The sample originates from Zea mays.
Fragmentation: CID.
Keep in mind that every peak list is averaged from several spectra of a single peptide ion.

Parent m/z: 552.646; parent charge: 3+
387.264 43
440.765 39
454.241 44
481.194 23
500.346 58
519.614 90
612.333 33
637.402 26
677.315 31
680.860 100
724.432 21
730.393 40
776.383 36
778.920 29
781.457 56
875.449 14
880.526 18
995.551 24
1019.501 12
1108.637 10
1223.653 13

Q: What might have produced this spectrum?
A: VPVHDLDVGSHILVR (confidence 99%)

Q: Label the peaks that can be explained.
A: 387.264 y3 | 500.346 y4 | 637.402 y5 | 724.432 y6 | 781.457 y7 | 880.526 y8 | 440.765 y8++ | 995.551 y9 | 1108.637 y10 | 1223.653 y11 | 612.333 y11++ | 680.860 y12++ | 454.241 y12+++ | 730.393 y13++ | 778.920 y14++ | 519.614 y14+++ | 776.383 b7 | 875.449 b8 | 1019.501 b10 | 481.194 int HDLD | 677.315 int PVHDLD